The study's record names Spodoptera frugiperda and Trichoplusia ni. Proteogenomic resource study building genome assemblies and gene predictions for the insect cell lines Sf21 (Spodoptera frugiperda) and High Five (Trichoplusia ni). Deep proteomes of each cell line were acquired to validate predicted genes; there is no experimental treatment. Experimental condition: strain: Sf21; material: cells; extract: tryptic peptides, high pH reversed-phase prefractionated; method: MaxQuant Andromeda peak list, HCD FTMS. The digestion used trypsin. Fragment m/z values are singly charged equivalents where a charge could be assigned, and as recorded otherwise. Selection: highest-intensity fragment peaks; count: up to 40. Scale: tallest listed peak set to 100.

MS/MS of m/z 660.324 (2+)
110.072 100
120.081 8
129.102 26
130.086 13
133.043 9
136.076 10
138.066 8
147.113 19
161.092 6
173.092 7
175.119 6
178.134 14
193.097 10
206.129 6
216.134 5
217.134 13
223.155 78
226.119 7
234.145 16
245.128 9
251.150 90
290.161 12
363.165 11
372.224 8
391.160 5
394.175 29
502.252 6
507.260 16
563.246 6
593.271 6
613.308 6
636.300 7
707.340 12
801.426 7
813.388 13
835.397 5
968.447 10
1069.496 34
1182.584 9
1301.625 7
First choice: HLTAW(+3.99)AELC(+57.02)SK
Confidence: very likely
Mods: oxidation to kynurenine on W5 and carbamidomethylation on C9
Elemental formula: C57H90N16O18S
Calculated monoisotopic mass: 1318.6340 Da
Explained intensity: 77%
Bond coverage: 9 of 10
Precursor neutral mass: 1318.633 Da
Explained peaks: 110.072 [immonium H]; 129.102 [y1-H2O+]; 130.086 [y1-NH3+]; 133.043 [immonium C(cam)]; 147.113 [y1+]; 173.092 [internal-TA]; 216.134 [y2-H2O+]; 223.155 [a2+]; 234.145 [y2+]; 251.150 [b2+]; 363.165 [internal-TAW(+3.99)]; 391.160 [internal-W(+3.99)AE]; 394.175 [y3+]; 507.260 [y4+]; 613.308 [b5+]; 636.300 [y5+]; 707.340 [y6+]; 813.388 [b7+]; 968.447 [y8+]; 1069.496 [y9+]; 1182.584 [y10+]